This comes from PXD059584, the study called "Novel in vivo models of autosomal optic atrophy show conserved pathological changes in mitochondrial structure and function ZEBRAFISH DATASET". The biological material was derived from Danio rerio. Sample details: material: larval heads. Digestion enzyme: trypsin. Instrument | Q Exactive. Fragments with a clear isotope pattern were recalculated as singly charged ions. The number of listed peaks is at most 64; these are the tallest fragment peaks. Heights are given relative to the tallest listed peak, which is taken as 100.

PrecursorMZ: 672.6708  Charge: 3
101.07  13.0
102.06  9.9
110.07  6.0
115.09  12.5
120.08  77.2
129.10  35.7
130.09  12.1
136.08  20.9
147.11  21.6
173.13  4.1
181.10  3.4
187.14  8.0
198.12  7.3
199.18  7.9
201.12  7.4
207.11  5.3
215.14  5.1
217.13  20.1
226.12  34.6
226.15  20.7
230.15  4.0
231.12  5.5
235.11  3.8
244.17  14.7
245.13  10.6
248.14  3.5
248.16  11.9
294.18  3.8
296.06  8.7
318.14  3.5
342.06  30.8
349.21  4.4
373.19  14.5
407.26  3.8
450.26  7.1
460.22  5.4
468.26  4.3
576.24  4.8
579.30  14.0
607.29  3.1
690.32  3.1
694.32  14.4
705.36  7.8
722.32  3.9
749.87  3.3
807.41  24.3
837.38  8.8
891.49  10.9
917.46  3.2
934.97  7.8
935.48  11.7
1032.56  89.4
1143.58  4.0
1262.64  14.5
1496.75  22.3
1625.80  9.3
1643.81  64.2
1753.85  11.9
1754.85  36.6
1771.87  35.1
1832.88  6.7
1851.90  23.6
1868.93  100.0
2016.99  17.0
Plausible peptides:
1. FPQFSFTEPKLDETTTK 99%
PTMs: none | Molecular formula: C93H138N20O30 | Monoisotopic mass: 2014.9888 Da | Error: +0.9 ppm | Explained intensity: 76% | Taxon: Danio rerio | Observed mass: 2014.991 Da | Order not shown by the fragments: T7-E8
Annotation: 101.07 Imm-Q, 102.06 Imm-E, 120.08 Imm-F, 129.10 y1-H2O, 130.09 y1-NH3, 147.11 y1, 198.12 internal-PQ-CO, 207.11 internal-FS-CO, 217.13 a2, 226.12 internal-PQ, 226.15 internal-PK, 230.15 y2-H2O, 235.11 internal-FS, 245.13 b2, 248.16 y2, 349.21 y3, 373.19 b3, 450.26 y4, 460.22 internal-PQFS, 468.26 y8^2, 579.30 y5, 607.29 b5, 694.32 y6, 705.36 y12^2, 807.41 y7, 934.97 y16^2, 1032.56 y9, 1143.58 y10-H2O, 1262.64 y11, 1496.75 y13, 1625.80 y14-H2O, 1643.81 y14, 1753.85 y15-H2O, 1754.85 y15-NH3, 1771.87 y15, 1868.93 y16